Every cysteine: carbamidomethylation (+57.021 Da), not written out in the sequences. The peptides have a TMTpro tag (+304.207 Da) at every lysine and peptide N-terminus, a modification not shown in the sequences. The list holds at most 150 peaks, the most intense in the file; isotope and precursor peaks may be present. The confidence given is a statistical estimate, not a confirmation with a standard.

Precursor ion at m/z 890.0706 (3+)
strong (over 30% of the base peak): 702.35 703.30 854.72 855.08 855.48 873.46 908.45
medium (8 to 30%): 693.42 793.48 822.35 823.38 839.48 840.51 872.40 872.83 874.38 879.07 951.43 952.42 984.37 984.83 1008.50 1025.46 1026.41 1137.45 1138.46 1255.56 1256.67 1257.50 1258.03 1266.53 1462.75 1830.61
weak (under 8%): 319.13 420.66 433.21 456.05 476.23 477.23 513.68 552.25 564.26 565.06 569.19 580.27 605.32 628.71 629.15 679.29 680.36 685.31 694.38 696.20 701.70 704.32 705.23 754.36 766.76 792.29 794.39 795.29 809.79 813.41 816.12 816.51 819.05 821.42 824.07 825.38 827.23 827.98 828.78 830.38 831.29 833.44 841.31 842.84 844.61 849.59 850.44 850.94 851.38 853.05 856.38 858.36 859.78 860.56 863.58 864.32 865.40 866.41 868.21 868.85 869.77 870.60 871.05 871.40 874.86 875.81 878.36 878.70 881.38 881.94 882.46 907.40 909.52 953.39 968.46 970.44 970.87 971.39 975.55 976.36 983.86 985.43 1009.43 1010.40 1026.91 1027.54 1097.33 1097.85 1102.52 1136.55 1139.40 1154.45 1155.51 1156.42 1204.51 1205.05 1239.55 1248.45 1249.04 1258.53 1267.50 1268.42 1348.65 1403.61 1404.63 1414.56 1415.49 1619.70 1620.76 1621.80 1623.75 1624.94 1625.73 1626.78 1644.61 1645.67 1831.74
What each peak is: 702.35: y6, 703.30: y6 M+1, 984.37: b14^2, 839.48: y7, 1255.56: y11, 1025.46: y9, 1266.53: b8, 951.43: b5, 1138.46: b17-H2O^2, 1137.45: b7, 693.42: b3, 1008.50: b6 or y9-NH3, 433.21: b1, 1267.50: b8 M+1, 476.23: y4, 1154.45: y10, 694.38: b3 M+1, 685.31: y6-NH3, 564.26: b2, 821.42: y7-H2O, 968.46: y8, 605.32: y5
Hits:
* QMEEEGEEFTEGEHPETLSR (99%)
Modified residues: only the fixed ones | Elemental formula: C105[13C]7H171N27[15N]2O44S | Calculated mass: 2667.1931 Da | Mass error: -1.2 ppm | Bonds covered: 14 of 19 | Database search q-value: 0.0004 | Order taken from the database: G6-E7, T17-R20

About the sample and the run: The sample was sourced from Homo sapiens. Conditions of this sample: strain: Ramos; material: cells; extract: streptavidin enrichment of probe-labelled proteins (protein-directed ABPP); method: TMT multiplex, MS3, Orbitrap; multiplexed conditions: DMSO or competitors FWG-1A, FWG-1B, FWG-2A, FWG-2B (50 µM, 3 h) followed by alkyne probes FWG-3A, FWG-3B, FWG-4A, FWG-4B (10 µM, 1 h); fraction: 01. The protein sample was treated with trypsin for digestion. MS2 fragmentation method: CID. Fragment m/z values are accurate only to about 0.5.